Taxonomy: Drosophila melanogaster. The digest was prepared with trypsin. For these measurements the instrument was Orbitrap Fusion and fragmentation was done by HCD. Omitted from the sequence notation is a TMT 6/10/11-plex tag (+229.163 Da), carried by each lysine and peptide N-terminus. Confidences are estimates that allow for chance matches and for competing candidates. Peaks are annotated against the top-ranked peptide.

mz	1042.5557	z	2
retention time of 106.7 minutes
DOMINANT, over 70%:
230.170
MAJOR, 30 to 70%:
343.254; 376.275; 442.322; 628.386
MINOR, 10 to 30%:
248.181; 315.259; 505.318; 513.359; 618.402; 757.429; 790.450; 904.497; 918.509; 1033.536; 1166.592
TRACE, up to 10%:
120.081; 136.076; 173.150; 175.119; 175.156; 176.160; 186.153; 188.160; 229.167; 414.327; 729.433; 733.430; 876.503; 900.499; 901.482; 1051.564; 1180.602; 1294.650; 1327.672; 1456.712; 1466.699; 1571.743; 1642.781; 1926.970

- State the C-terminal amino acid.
  K, lysine.

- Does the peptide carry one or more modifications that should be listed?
  Nope.

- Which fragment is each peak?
  376.275  y1 +K
505.318  y2 +E
618.402  y3 +L
733.430  y4 +D
790.450  y5 +G
918.509  y6 +Q
1033.536  y7 +D
1180.602  y8 +F
1327.672  y9 +F
1456.712  y10 +E
1571.743  y11 +D
1642.781  y12 +A
343.254  b1 +L
442.322  b2 +V
513.359  b3 +A
628.386  b4 +D
757.429  b5 +E
904.497  b6 +F
1051.564  b7 +F
1166.592  b8 +D
1294.650  b9 +Q
1466.699  b11 +GD
900.499  y6-H2O
901.482  y6-NH3
315.259  a1
414.327  a2
729.433  a5
876.503  a6
120.081  imm F
230.170  cleaved tag

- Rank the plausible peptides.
  LVADEFFDQGDLEK
ID confidence: confident
Close rivals: none

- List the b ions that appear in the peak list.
  b1, b2, b3, b4, b5, b6, b7, b8, b9 and b11.